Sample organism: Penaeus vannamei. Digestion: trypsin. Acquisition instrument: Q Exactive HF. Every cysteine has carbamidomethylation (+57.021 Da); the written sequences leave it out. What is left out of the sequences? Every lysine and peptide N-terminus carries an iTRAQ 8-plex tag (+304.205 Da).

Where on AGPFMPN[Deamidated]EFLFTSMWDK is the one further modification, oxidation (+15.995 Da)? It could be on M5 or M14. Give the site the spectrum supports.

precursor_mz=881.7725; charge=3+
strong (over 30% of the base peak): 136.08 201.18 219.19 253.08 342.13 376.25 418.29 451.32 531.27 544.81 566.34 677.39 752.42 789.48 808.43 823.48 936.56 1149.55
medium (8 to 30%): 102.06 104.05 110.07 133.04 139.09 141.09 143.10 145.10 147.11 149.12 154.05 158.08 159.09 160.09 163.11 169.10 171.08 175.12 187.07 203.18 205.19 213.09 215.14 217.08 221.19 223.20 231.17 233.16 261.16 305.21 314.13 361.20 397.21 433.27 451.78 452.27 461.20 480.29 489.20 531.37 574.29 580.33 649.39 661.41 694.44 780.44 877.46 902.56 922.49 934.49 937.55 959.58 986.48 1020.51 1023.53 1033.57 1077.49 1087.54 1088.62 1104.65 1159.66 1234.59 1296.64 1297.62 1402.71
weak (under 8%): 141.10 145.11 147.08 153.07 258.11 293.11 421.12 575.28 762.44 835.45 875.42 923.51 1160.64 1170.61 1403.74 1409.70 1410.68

M14, not M5, is consistent with b5 at 808.43, b8 at 1149.55 and b9 at 1296.64. M14 bears the modification, and the peptide is AGPFMPN[Deamidated]EFLFTSM[Oxidation]WDK.

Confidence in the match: very likely
What each peak is: 808.43 = b5; 451.32 = y1; 677.39 = b4; 342.13 = PN[Deamidated]E internal; 752.42 = y3; 376.25 = b1; 566.34 = y2; 1149.55 = b8; 305.21 = intact tag; 433.27 = b2; 780.44 = a5; 1296.64 = b9; 159.09 = immonium W; 649.39 = a4; 922.49 = y5-CH4SO; 104.05 = immonium M; 102.06 = immonium E; 986.48 = y5; 1023.53 = y6-CH4SO; 1087.54 = y6; 1020.51 = b7; 1234.59 = y7; 1170.61 = y7-CH4SO; 1409.70 = b10; 835.45 = y4-CH4SO